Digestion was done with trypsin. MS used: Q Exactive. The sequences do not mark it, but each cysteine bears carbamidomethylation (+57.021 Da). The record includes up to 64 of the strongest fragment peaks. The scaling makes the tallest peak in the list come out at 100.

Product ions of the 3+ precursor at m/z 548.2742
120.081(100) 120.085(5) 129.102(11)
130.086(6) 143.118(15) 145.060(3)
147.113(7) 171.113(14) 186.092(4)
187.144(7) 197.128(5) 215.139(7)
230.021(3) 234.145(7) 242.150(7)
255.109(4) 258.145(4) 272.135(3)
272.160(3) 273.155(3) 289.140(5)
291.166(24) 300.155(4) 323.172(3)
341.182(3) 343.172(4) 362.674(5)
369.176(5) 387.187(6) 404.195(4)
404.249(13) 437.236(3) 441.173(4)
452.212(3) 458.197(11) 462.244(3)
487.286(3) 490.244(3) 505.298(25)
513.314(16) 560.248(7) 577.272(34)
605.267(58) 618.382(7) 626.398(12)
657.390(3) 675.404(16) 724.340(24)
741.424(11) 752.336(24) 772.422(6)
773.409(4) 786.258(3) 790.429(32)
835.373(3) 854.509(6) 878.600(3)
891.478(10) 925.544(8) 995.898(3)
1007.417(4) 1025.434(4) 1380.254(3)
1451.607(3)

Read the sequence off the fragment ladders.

The neutral mass is 1641.801 Da for the 3+ precursor at m/z 548.2742.

We read the y series from the C-terminus, starting from water plus a proton (19.018):
y1 147.113: +128.095 = K
y2 234.145: +87.032 = S
y3 291.166: +57.021 = G
y4 404.249: +113.083 = L/I
y5 505.298: +101.049 = T
y6 618.382: +113.084 = L/I
y7 675.404: +57.022 = G
y8 790.429: +115.025 = possibly D
y9 891.478: +101.049 = T
Final y -> MH+: 751.33 = a stretch of undetermined residues

b ions: N-terminus first, starting mass one proton (1.007):
b2 272.135: +271.128 = a gap that may be D + R (this step gives no order)
b ion 458.197: +186.062 = a gap that may be W, or A + D, or E + G (this step gives no order)
b ion 605.267: +147.070 = F
b ion 752.336: +147.069 = F
b ion 1025.434: +273.098 = a gap that may be C(+57.02) + L/I, or S + W (this step gives no order)

Combined: <gap 271.128><gap 186.062>FFT<gap 115.025>GLTLGSK. These steps give only the mass of each gap. L = Leu or Ile.

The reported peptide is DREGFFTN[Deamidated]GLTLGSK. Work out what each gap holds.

- DR: calculated 271.128, observed 271.128
- EG: calculated 186.064, observed 186.062
- N[Deamidated]: calculated 115.027, observed 115.025
The peptide's calculated mass is 1641.800 Da.

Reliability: 99%
Fragment matches: 120.081: Imm-F, 129.102: y1-18, 130.086: y1-17, 143.118: internal GL-28, 145.060: internal GS, 147.113: y1, 171.113: internal GL, 187.144: internal LT-28, 197.128: internal LT-18, 215.139: internal LT, 234.145: y2, 255.109: b2-17, 258.145: internal LGS, 272.135: b2, 272.160: internal GLT, 273.155: y3-18, 291.166: y3, 343.172: internal REG, 387.187: internal TN[Deamidated]GL, 404.249: y4, 437.236: y9-18(2+), 441.173: b4-17, 458.197: b4, 487.286: y5-18, 490.244: internal REGF, 505.298: y5, 577.272: a5, 605.267: b5, 618.382: y6, 657.390: y7-18, 675.404: y7, 724.340: a6, 752.336: b6, 772.422: y8-18, 773.409: y8-17, 790.429: y8, 835.373: b7-18, 891.478: y9, 1007.417: b9-18, 1025.434: b9